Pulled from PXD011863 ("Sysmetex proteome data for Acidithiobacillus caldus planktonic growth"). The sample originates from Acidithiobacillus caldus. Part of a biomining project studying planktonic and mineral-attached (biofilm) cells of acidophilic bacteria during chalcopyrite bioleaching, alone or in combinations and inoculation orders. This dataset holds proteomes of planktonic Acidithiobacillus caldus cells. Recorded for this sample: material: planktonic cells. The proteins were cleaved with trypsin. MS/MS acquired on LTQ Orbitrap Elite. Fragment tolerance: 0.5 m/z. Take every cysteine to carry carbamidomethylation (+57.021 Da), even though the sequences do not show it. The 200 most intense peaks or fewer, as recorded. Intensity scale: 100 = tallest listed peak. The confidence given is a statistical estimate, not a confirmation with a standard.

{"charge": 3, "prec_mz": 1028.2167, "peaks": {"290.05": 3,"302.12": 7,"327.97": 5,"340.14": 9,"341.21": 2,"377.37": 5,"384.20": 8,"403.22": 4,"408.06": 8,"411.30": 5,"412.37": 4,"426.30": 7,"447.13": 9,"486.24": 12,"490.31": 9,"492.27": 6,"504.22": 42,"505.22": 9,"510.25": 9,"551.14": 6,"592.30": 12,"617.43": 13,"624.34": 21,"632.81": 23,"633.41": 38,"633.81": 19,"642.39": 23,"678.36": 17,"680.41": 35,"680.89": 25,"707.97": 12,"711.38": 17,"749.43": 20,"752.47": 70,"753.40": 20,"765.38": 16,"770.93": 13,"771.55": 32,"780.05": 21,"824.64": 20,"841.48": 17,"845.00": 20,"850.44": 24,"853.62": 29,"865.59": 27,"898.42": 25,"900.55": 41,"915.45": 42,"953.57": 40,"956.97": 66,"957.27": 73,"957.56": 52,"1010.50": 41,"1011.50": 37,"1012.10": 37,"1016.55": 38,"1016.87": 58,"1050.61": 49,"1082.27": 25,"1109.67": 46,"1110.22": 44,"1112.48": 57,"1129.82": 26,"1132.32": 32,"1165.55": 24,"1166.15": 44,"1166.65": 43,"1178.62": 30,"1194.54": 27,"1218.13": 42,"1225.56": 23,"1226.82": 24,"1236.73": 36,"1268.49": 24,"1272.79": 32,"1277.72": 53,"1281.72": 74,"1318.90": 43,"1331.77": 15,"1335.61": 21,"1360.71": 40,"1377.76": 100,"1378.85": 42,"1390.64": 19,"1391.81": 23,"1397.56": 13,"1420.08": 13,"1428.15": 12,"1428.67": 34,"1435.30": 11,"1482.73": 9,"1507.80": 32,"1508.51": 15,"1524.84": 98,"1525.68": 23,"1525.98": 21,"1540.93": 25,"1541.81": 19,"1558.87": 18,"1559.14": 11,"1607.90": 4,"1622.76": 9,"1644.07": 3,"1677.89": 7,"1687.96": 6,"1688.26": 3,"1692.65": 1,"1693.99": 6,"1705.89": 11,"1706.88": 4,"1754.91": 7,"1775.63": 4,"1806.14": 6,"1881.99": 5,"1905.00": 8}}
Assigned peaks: 486.24 -> y5-H2O | 504.22 -> y5 | 505.22 -> y5+i | 592.30 -> b6-NH3 | 752.47 -> y7 | 753.40 -> y7+i | 770.93 -> y15-H2O²⁺ | 780.05 -> y15²⁺ | 853.62 -> y16²⁺ | 865.59 -> y8 | 1050.61 -> y10 | 1109.67 -> b22²⁺ | 1166.15 -> b23²⁺ | 1178.62 -> y11 | 1277.72 -> y12 | 1318.90 -> b26²⁺ | 1360.71 -> b14-NH3 | 1377.76 -> b14 | 1378.85 -> b14+i | 1524.84 -> b15 | 1525.68 -> b15+i | 1540.93 -> y15-H2O | 1541.81 -> y15-H2O+i | 1558.87 -> y15 | 1687.96 -> y16-H2O | 1705.89 -> y16 | 1706.88 -> y16+i | 1806.14 -> b18 | 1905.00 -> b19
Putative peptide: PVPNNSNAIAANTIFPAIVQNAITFGATQK
Reliability: 90%
Not ruled out: n/a
Molecular formula: C138H220N38O42
Matched intensity: 33%
Bond coverage: 9 of 29
Termini: one end was not made by the enzyme
Residues the ladder does not order: P1-I14, P16-I18, N21-A22, T24-F25, A27-K30